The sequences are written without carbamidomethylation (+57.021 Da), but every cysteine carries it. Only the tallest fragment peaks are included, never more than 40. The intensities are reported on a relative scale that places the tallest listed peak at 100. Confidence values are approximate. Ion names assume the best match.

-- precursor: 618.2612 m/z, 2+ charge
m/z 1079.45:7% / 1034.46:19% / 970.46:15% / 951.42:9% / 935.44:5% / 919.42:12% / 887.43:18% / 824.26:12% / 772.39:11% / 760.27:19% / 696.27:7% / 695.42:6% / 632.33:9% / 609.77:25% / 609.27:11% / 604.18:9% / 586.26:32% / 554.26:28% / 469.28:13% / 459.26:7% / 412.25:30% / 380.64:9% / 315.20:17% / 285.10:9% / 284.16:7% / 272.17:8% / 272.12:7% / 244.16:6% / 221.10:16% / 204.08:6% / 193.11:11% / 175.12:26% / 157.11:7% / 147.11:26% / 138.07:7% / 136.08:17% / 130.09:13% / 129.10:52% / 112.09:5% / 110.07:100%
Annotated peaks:
147.11,y1
315.20,y3
412.25,y4
469.28,y5
632.33,y6
951.42,y9
285.10,b2
604.18,b5
824.26,b7
129.10,y1-H2O
130.09,y1-NH3
887.43,y9-CH4SO
1034.46,y10-CH4SO
221.10,b2-CH4SO
760.27,b7-CH4SO
586.26,precursor-CH4SO++
110.07,Imm-H
136.08,Imm-Y
Peptide: HM[Oxidation]DGM[Oxidation]YGPPAK
Assignment confidence: very strong, 99%
Molecular formula: C52H78N14O17S2; Calculated mass: 1234.5111 Da; Error: -2.6 ppm; Organism: Homo sapiens; Observed mass: 1234.508 Da

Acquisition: Sample origin: Homo sapiens. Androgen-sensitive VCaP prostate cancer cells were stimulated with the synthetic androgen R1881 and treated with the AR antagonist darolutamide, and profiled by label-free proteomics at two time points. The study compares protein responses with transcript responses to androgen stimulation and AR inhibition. The sample: strain: VCaP; material: prostate cancer cell line. Protease: trypsin. These are HCD spectra acquired on Q Exactive Plus.